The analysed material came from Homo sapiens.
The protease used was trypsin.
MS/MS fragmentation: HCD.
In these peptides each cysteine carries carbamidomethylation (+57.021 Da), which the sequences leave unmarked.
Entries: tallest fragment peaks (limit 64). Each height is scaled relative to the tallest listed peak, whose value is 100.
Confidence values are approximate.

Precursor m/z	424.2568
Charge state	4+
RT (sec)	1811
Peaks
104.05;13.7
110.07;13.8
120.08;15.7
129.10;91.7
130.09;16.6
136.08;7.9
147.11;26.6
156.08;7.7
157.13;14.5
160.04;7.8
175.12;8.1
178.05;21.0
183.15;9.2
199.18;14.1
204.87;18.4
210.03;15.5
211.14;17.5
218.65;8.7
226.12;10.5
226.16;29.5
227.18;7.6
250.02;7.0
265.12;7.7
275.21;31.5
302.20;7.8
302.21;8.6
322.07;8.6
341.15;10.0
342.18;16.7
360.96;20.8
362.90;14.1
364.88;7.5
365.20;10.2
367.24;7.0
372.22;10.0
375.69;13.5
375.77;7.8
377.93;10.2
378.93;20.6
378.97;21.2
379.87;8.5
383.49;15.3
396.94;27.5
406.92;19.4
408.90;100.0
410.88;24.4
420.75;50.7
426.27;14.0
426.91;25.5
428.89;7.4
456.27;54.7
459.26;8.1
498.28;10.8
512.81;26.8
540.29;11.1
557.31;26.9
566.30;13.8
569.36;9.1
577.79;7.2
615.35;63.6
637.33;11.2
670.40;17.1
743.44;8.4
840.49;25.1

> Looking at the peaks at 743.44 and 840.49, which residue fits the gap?
Observed 97.05, residue mass 97.05, matched to proline (P).

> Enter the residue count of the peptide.
It has 15 residues.

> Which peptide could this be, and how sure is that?
#1 SKPLMLIAPKPQDKK - 99%

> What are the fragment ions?
imm M = 104.05 | y1-H2O = 129.10 | y1-NH3 = 130.09 | y1 = 147.11 | y2 = 275.21 | int PQD = 341.15 | int PLM = 342.18 | y6++ = 372.22 | y7++ = 420.75 | b4 = 426.27 | y8++ = 456.27 | y9++ = 512.81 | b5-NH3 = 540.29 | b5 = 557.31 | int PKPQD = 566.30 | y10++ = 569.36 | y5 = 615.35 | b6 = 670.40 | y6 = 743.44 | y7 = 840.49

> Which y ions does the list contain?
y1, y2, y5, y6, y7, y8, y9 and y10.

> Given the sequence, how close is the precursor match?
The error is +1.2 ppm relative to the theoretical m/z of 424.2563.